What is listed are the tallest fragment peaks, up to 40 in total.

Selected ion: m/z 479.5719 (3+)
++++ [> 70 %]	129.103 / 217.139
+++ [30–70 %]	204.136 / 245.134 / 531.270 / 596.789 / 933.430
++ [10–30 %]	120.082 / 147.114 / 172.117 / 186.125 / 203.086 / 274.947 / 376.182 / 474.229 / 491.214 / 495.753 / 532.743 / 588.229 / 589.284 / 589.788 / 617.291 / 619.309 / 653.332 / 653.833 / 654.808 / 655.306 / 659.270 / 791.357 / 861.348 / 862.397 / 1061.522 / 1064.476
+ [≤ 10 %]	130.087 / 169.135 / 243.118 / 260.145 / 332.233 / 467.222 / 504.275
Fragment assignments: y1 at 147.114, y2 at 204.136, y4 at 376.182, y5 at 491.214, y6 at 619.309, y8 at 791.357, y9 at 862.397, y10 at 933.430, y10^2 at 467.222, y11 at 1064.476, y11^2 at 532.743, y12^2 at 589.284, y13^2 at 654.808, b2 at 260.145, b4 at 504.275, b10 at 1061.522, b12^2 at 617.291, y1-18 at 129.103, y1-17 at 130.087, y2-18 at 186.125, b2-17 at 243.118, int MA at 203.086, int ML-28 at 217.139, int ML at 245.134, y12^2 isotope at 589.788
Best candidate: KMLMAAGDKDGDGK 99%
Formula: C58H101N17O21S2; Monoisotopic mass: 1435.6799 Da; Explained intensity: 70%; Backbone bonds with an ion: 11 of 13; Source protein: Parvalbumin alpha (PVALB, P20472); Species: Homo sapiens

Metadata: Source species: Homo sapiens. How were the ions fragmented? By HCD.